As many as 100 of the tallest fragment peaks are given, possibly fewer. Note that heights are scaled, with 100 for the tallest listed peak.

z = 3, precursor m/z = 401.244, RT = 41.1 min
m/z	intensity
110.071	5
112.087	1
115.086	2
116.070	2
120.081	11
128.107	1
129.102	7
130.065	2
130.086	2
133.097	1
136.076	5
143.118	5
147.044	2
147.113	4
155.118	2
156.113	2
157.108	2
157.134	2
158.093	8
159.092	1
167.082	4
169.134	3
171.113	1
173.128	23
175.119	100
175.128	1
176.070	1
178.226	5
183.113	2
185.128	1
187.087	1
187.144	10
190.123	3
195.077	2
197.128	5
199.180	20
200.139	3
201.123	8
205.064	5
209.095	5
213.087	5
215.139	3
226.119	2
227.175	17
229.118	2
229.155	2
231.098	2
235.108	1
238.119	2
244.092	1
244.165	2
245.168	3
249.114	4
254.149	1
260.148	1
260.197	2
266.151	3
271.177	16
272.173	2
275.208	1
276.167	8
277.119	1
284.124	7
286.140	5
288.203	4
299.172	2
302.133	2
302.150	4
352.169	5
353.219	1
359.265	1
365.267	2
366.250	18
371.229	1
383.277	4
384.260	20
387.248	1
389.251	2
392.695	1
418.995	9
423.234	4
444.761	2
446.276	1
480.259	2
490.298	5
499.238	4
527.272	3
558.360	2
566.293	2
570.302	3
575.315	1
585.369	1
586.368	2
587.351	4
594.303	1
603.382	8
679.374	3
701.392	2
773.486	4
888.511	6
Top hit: SLIDGILTNKK, 90%
PTMs: none | Calculated monoisotopic mass: 1200.7078 Da | Matched intensity: 15% | Bonds covered: 8 of 10 | Protein match: 17-beta-hydroxysteroid dehydrogenase 13 (HSD17B13, Q7Z5P4) | Location: 245-255 | Neutral mass: 1200.710 Da | Order not fixed by the main ion series: S1-L2, G5-I6
Fragment assignments:
  173.128 a2
  603.382 y5
  201.123 b2
  129.102 y1-H2O
  888.511 y8
  490.298 y4
  147.113 y1
  773.486 y7
  130.086 y1-NH3
  389.251 y3
  444.761 y8++
  183.113 b2-H2O
  585.369 y5-H2O
  387.248 y7++
  275.208 y2

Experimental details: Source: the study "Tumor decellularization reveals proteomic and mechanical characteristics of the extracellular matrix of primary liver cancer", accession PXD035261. Organism of origin: Homo sapiens. The digest was prepared with trypsin. MS2 spectra: HCD, acquired on Orbitrap Fusion Lumos.